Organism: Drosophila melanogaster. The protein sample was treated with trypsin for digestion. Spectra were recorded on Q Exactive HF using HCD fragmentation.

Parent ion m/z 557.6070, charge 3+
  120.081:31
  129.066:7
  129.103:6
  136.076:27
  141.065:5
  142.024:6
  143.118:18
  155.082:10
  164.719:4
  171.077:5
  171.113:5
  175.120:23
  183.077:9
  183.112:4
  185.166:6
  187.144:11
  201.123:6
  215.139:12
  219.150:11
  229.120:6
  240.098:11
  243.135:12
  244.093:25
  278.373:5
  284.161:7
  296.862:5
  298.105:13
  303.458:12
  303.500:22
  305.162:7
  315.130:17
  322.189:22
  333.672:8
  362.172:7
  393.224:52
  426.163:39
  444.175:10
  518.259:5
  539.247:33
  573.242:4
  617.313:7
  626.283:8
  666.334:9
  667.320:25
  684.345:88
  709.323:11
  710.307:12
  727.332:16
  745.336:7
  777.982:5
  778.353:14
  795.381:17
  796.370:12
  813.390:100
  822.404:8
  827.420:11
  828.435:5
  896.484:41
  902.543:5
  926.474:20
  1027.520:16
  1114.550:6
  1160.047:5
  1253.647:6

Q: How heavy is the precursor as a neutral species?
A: 1669.799 Da, obtained as 3 × (m/z − 1.00728).

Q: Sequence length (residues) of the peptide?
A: Peptide length = 14 residues.

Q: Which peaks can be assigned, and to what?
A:
  120.08 Imm-F
  136.08 Imm-Y
  175.12 y1+
  183.08 b2-H2O+
  183.11 internal LS-H2O
  187.14 internal TL-CO
  201.12 internal LS
  215.14 internal TL
  243.14 internal LE
  244.09 internal DQ
  298.11 b3-H2O+
  305.16 y2-NH3+
  315.13 internal ADQ
  322.19 y2+
  393.22 y3+
  426.16 b4-H2O+
  444.18 b4+
  539.25 b5-H2O+
  626.28 b6-H2O+
  667.32 y5-NH3+
  684.35 y5+
  727.33 b7-H2O+
  745.34 b7+
  795.38 y6-H2O+
  796.37 y6-NH3+
  813.39 y6+
  926.47 y7+
  1027.52 y8+
  1114.55 y9+

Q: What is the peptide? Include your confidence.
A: EADQLSTLEQYAFR
ID confidence: 0.99
Alternative assignments: none